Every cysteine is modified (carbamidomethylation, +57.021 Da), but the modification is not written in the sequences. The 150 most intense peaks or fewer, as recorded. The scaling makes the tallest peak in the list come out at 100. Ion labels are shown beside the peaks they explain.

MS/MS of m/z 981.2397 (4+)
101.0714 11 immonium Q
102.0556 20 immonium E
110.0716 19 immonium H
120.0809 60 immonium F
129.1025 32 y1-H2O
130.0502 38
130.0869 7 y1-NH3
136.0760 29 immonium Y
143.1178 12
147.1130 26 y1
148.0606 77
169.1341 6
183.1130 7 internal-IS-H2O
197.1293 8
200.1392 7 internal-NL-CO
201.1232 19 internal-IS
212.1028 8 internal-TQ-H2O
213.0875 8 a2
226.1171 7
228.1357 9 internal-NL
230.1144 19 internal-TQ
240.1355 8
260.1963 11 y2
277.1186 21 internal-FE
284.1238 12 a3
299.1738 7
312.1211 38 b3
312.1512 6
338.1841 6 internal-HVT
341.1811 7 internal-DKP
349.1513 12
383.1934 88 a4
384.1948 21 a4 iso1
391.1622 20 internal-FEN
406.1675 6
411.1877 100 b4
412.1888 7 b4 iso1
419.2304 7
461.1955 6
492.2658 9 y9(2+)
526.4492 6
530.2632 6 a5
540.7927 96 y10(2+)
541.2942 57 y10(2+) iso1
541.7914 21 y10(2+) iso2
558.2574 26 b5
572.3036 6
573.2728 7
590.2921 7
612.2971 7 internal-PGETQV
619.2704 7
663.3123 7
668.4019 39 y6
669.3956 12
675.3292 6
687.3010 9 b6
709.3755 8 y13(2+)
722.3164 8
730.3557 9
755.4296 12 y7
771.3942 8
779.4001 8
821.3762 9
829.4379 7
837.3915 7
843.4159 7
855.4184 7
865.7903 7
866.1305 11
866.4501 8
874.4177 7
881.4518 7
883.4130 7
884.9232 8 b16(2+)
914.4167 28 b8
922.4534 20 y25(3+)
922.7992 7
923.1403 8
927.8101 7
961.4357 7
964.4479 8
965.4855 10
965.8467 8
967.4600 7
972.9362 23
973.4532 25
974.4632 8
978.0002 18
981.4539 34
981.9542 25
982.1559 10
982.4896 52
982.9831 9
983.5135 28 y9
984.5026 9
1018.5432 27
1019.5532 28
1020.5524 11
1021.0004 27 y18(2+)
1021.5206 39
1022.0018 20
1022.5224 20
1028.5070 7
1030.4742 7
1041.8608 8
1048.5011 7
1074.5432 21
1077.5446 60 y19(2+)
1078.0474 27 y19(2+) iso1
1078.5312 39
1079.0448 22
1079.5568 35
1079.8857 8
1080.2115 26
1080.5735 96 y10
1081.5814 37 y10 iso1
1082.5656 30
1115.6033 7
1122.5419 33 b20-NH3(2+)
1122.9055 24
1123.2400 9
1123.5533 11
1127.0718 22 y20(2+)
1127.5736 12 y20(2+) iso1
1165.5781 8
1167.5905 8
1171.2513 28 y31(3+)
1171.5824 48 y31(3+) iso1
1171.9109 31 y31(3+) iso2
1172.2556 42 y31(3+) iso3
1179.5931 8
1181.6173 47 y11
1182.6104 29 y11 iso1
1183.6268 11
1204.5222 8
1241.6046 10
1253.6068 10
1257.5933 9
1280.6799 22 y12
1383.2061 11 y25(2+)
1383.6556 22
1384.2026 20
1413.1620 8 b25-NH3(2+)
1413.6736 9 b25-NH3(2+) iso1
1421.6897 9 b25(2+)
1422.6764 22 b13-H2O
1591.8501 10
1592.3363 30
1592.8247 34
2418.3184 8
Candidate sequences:
  [-17.0265]-QEAVFENLDKPGETQVISYEMLHVTPPMSPPDVLK (almost certain, 99%)
PTMs: cyclisation to pyroglutamate on the N-terminus
Formula: C176H273N41O56S2
Calculated mass: 3920.9216 Da
Precursor mass error: +2.1 ppm
Share of listed intensity explained: 56%
Cleavages seen: 18 of 34
Source protein: Sulfide:quinone oxidoreductase, mitochondrial (SQOR, Q9Y6N5)
Location: 271-305
Precursor neutral mass: 3920.930 Da

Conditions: Material from Homo sapiens was analysed. Recorded for this sample: material: cell line; strain: OVCA433. Digestion protease: trypsin. Fragmentation by HCD.